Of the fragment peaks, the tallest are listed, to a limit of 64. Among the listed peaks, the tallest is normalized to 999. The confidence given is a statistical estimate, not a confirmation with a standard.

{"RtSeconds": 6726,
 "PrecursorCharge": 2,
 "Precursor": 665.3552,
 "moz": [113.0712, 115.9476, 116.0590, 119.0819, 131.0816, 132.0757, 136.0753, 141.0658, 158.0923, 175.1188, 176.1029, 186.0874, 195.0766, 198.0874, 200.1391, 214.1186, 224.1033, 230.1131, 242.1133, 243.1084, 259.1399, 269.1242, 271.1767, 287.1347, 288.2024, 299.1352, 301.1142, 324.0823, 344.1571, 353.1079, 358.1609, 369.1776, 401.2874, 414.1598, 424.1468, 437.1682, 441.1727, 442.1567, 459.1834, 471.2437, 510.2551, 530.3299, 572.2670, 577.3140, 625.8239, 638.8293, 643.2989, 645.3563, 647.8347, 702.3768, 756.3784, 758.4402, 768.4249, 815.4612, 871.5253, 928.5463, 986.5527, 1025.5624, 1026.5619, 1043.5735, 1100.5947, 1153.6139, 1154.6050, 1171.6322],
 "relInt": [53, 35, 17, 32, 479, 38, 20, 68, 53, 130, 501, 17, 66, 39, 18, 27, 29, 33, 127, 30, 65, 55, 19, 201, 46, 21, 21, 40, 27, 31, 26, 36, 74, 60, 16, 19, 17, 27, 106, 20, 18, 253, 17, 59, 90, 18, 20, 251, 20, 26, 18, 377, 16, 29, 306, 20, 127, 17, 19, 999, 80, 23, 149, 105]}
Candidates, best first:
1. [Carbamidomethyl]-TQGDILDEILR (80%)
2. other (20%)
Measured neutral mass: 1328.696 Da
Ion assignments:
mz,ion
175.1188,y1
288.2024,y2
401.2874,y3
530.3299,y4
645.3563,y5
758.4402,y6
871.5253,y7
986.5527,y8
1043.5735,y9
1171.6322,y10
287.1347,b2
344.1571,b3
459.1834,b4
572.2670,b5
158.0923,y1-NH3
271.1767,y2-NH3
1025.5624,y9-H2O
1153.6139,y10-H2O
1154.6050,y10-NH3
577.3140,y10-H2O++
269.1242,b2-H2O
441.1727,b4-H2O
442.1567,b4-NH3
131.0816,a1
259.1399,a2
186.0874,internal QG
301.1142,internal QGD
358.1609,internal LDE
471.2437,internal ILDE
1026.5619,y9-H2O M+1

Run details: The sample was sourced from Tenebrio molitor. Sample conditions: material: ovary; time: 1 days post-eclosion. Enzyme used for proteolysis: trypsin. Mass spectrometer Q Exactive HF, fragmentation HCD.